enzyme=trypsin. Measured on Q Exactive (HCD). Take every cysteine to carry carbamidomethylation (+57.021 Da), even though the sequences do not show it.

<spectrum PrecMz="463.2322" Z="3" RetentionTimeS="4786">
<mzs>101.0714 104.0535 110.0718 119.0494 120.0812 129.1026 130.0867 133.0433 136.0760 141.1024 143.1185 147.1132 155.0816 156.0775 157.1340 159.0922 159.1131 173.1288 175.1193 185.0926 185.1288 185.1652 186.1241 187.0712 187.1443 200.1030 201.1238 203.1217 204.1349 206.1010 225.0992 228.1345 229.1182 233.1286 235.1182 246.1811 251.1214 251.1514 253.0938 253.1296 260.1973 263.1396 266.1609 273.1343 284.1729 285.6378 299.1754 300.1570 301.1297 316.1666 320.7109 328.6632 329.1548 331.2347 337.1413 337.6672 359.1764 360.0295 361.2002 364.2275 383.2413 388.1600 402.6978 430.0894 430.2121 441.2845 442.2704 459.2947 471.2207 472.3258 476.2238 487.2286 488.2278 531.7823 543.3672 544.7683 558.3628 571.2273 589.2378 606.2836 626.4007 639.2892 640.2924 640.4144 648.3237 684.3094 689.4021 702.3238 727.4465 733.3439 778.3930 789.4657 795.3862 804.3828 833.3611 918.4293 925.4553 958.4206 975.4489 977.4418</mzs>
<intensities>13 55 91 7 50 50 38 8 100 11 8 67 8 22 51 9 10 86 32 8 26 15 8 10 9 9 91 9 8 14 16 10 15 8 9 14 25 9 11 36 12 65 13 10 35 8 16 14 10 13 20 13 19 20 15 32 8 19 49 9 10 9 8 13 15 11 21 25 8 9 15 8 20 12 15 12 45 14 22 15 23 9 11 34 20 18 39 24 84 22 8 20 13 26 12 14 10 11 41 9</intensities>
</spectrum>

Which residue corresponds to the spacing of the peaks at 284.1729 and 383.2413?
Observed difference: 99.0684. Matching residue: valine (V). Residue mass: 99.0684.

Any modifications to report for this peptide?
Yes, modified as follows: oxidation to kynurenine on W9.

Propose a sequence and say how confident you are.
  IADLGNACW[Trp->Kynurenin]VHK [0.90]

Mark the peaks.
immonium H 110.0718
y(1)-H2O 129.1026
y(1)-NH3 130.0867
immonium C(cam) 133.0433
y(1) 147.1132
a(2) 157.1340
immonium W 159.0922
b(2) 185.1288
y(2)-H2O 266.1609
y(2) 284.1729
b(3) 300.1570
y(3) 383.2413
y(6)²⁺ 402.6978
y(8)²⁺ 488.2278
y(9)²⁺ 544.7683
y(5) 733.3439
y(6) 804.3828
y(7) 918.4293
y(8)-NH3 958.4206
y(8) 975.4489